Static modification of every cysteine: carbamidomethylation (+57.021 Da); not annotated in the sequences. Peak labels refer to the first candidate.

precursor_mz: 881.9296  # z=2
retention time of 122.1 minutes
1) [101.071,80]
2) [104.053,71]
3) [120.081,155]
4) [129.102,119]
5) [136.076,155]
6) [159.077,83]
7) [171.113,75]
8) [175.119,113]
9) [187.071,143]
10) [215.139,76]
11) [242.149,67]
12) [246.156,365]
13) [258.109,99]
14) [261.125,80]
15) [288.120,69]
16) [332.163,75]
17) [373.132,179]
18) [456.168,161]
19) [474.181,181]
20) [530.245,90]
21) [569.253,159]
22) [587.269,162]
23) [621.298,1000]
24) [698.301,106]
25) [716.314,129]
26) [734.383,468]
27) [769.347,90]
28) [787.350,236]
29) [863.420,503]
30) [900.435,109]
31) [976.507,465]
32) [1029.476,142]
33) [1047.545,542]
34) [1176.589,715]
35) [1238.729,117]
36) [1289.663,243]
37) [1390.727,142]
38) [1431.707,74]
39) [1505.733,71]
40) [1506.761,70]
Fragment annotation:
- 175.119: y(1) +R
- 246.156: y(2) +A
- 621.298: y(5) +PYD
- 734.383: y(6) +I
- 863.420: y(7) +E
- 976.507: y(8) +L
- 1047.545: y(9) +A
- 1176.589: y(10) +E
- 1289.663: y(11) +L
- 1390.727: y(12) +T
- 1505.733: y(13) +D
- 187.071: b(2) +N(+0.98)A
- 258.109: b(3) +A
- 373.132: b(4) +D
- 474.181: b(5) +T
- 587.269: b(6) +L
- 716.314: b(7) +E
- 787.350: b(8) +A
- 900.435: b(9) +L
- 1029.476: b(10) +E
- 456.168: b(5)-H2O
- 569.253: b(6)-H2O
- 698.301: b(7)-H2O
- 769.347: b(8)-H2O
- 159.077: a(2)
- 215.139: internal-TL
- 261.125: internal-PY
- 288.120: internal-ADT
- 136.076: imm Y
Potential peptides:
* N(+0.98)AADTLEALEIPYDAR - 99%
PTMs: deamidation on N1; Measured neutral mass: 1761.845 Da

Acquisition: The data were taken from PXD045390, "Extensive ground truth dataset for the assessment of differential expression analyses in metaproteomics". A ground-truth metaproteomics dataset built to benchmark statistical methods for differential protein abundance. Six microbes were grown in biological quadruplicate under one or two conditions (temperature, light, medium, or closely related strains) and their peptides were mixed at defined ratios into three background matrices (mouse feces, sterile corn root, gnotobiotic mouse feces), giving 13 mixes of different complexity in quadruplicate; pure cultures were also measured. Cleavage enzyme: trypsin. Mass spectrometer: Orbitrap Exploris 480. Fragmentation method: HCD.